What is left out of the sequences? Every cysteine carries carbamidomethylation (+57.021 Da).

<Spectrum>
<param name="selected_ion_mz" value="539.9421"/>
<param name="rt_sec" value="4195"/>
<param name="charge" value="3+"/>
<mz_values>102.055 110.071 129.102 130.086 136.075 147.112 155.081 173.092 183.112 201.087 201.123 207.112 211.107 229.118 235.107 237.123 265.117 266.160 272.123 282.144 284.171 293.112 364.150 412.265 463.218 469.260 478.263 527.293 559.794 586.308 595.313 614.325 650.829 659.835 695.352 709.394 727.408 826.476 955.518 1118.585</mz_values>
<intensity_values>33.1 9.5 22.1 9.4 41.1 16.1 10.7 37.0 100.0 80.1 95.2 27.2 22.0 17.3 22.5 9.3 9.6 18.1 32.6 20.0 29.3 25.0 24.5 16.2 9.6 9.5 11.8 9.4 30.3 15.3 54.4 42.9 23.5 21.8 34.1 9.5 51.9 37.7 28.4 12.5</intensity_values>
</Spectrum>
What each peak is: 201.123 -> a2; 201.087 -> int(AE); 595.313 -> y10++; 727.408 -> y6; 614.325 -> y5; 136.075 -> Imm-Y; 826.476 -> y7; 173.092 -> int(AE-CO); 695.352 -> y12++; 102.055 -> a1; 272.123 -> int(AEA); 559.794 -> y9++; 284.171 -> y2; 955.518 -> y8; 207.112 -> int(AY-CO); 293.112 -> int(YE); 364.150 -> int(EAY); 650.829 -> y11-H2O++; 235.107 -> int(AY); 129.102 -> y1-H2O; 211.107 -> b2-H2O; 659.835 -> y11++; 282.144 -> b3-H2O; 266.160 -> y2-H2O; 229.118 -> b2; 412.265 -> y3; 147.112 -> y1; 586.308 -> y10-H2O++; 1118.585 -> y9; 478.263 -> y8++; 463.218 -> int(AYEV); 265.117 -> int(YE-CO); 110.071 -> Imm-H; 469.260 -> y8-H2O++; 709.394 -> y6-H2O; 527.293 -> y4; 130.086 -> y1-NH3
Possible identities:
#1 EVAEAYEVLSDKHK (firm)
PTMs: none
Precursor error: -0.1 ppm
Share of listed intensity explained: 89%
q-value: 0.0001
Source protein: DnaJ homolog subfamily B member 2 (DNAJB2, P25686)
Protein positions: 48-61
Species: Homo sapiens
Observed mass: 1616.804 Da
Residues the ladder does not order: E1-V2

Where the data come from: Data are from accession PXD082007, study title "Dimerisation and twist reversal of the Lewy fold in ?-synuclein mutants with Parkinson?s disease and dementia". Biological source: Homo sapiens. The sample: material: brain; extract: sarkosyl-insoluble fraction; method: label-free LC-MS/MS, Q Exactive Plus. Protein digestion was performed with trypsin. Which fragmentation method? HCD.